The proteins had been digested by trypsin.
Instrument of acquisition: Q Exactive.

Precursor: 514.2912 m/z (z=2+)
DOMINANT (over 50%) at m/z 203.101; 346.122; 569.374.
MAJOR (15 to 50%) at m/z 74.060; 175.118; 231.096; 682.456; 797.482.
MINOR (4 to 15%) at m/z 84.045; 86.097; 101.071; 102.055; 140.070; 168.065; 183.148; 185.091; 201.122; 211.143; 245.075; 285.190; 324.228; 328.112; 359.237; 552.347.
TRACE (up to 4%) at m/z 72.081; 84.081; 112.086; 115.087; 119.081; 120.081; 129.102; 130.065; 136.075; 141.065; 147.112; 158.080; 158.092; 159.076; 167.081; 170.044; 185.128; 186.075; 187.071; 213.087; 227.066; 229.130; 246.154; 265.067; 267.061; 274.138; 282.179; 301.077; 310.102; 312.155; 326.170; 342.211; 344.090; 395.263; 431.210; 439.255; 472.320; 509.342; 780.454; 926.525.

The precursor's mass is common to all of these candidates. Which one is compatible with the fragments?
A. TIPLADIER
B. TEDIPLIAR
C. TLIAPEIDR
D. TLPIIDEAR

Option B.

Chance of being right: 99%
Marked peaks:
a1 74.060
imm E-H2O 84.045
imm L/I 86.097
imm E 102.055
imm R-NH3 112.086
y1-NH3 158.092
y1 175.118
int IP-CO 183.148
int IA 185.128
a2 203.101
int IP 211.143
b2-H2O 213.087
int ED-H2O 227.066
y2-NH3 229.130
b2 231.096
int ED 245.075
y2 246.154
y5^2 285.190
int IPL 324.228
int DIP 326.170
b3-H2O 328.112
y3-NH3 342.211
b3 346.122
y3 359.237
int PLIA 395.263
int DIPL 439.255
y4 472.320
y5-NH3 552.347
y5 569.374
y6 682.456
y7-NH3 780.454
y7 797.482
y8 926.525